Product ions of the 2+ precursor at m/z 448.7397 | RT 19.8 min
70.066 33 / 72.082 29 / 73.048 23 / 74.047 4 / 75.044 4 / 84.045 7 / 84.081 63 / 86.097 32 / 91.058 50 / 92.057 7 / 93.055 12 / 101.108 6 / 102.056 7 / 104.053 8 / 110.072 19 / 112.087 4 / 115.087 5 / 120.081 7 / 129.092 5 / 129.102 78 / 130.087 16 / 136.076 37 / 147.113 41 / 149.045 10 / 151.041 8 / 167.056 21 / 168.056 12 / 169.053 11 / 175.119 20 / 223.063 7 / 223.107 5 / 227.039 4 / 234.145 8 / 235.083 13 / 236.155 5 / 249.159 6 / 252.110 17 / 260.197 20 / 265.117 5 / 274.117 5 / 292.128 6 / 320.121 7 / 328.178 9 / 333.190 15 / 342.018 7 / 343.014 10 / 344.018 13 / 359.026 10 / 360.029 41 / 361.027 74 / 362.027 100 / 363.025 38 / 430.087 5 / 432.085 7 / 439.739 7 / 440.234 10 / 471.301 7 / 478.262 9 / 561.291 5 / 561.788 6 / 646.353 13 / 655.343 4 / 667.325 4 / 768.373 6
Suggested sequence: KTYEDLK
Confidence: 45%
Close rivals: KTYEDIK (prob. 45%); KYSEELK (prob. 5%)
Measured neutral mass: 895.465 Da
Peak annotations (best match): 84.045 = immonium E-H2O | 84.081 = immonium K-NH3 | 86.097 = immonium L/I | 101.108 = a1 | 102.056 = immonium E | 129.102 = y1-H2O | 130.087 = y1-NH3 | 136.076 = immonium Y | 147.113 = y1 | 260.197 = y2 | 439.739 = precursor-H2O(2+) | 440.234 = precursor-NH3(2+) | 667.325 = y5 | 768.373 = y6

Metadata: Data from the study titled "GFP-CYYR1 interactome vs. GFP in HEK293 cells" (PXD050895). Species of origin: Homo sapiens. The protease here was trypsin. Mass spectrometer Q Exactive HF-X, fragmentation HCD.